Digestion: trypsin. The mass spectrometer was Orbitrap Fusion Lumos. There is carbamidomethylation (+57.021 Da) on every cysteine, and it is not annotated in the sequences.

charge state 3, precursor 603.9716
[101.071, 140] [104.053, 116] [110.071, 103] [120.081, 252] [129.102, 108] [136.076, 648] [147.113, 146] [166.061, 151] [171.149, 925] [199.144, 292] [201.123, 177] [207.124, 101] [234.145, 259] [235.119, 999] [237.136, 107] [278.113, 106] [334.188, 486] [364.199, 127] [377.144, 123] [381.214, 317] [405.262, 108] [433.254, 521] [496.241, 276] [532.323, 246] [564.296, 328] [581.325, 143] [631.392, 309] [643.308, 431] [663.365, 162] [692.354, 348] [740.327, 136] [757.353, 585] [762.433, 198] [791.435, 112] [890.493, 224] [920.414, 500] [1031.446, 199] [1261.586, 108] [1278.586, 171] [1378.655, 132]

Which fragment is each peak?
y1 +K 147.113; y2 +S 234.145; y3 +F 381.214; y4 +D 496.241; y5 +F 643.308; y6 +N 757.353; y7 +Y 920.414; y10 +VMQ 1278.586; b2 +VV 199.144; b4 +PH 433.254; b5 +V 532.323; b6 +V 631.392; b7 +M 762.433; b8 +Q 890.493; y1-H2O 129.102; y6-NH3 740.327; y8-NH3 1031.446; a2 171.149; a4 405.262; int. PH-CO 207.124; int. PH 235.119; int. HV 237.136; int. YN 278.113; int. VPH 334.188; int. NFD 377.144; int. PHVVM 564.296; int. PHVVMQ 692.354; immonium Q 101.071; immonium M 104.053; immonium H 110.071; immonium F 120.081; immonium Y 136.076

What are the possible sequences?
VVPHVVMQYNFDFSK
Assignment confidence: 99%
Runners-up: nothing close